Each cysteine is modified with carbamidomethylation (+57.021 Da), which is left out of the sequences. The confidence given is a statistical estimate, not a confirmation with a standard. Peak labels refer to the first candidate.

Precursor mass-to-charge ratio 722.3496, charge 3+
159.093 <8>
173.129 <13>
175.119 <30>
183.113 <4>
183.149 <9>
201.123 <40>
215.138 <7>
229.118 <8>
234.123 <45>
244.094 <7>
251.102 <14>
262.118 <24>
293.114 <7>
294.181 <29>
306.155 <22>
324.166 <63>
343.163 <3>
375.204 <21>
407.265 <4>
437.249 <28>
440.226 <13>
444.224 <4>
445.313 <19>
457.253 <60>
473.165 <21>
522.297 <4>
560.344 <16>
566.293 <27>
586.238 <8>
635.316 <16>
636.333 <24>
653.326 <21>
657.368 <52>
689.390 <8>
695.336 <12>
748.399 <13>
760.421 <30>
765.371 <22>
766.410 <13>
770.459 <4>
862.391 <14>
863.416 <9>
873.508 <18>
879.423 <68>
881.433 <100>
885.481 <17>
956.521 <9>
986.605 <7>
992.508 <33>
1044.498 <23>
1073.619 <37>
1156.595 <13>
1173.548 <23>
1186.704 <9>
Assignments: 881.433 b8; 879.423 y7; 324.166 b3; 201.123 internal-SL; 992.508 y8; 294.181 y2; 437.249 b4; 566.293 b5; 636.333 y5; 1173.548 b10; 1044.498 b9; 306.155 b3-H2O; 765.371 y6; 473.165 internal-NEND; 653.326 b6; 635.316 b6-H2O; 862.391 y7-NH3; 748.399 b7-H2O; 766.410 b7; 173.129 internal-SL-CO; 863.416 b8-H2O; 229.118 internal-LD; 244.094 internal-NE; 293.114 internal-YE; 407.265 y3; 183.113 internal-SL-H2O; 522.297 y4; 343.163 internal-NDL
ID: VSHIESLDYEINENDLFK
Confidence in the match: near certain
Lower-ranked matches: -
Modifications: none; Molecular formula: C96H145N23O34; Error: -2.5 ppm; Cleavages seen: 14 of 17; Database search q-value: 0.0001; Precursor neutral mass: 2164.027 Da

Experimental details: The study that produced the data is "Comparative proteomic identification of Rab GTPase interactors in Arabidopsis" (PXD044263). Material from Arabidopsis thaliana was analysed. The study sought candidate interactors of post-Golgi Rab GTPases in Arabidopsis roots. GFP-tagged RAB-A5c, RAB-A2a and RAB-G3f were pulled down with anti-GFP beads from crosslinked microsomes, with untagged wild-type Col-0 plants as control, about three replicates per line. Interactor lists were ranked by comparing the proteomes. Experimental condition: strain: Col-0; material: roots; treatment: naphthyl acetic acid; dose: 5 µM; time: 3 days after treatment (17 days growth); medium: 0.3x Murashige and Skoog, 1% sucrose, liquid; extract: anti-GFP co-immunoprecipitation of crosslinked microsomes. Proteolysis: trypsin. Instrument = Q Exactive.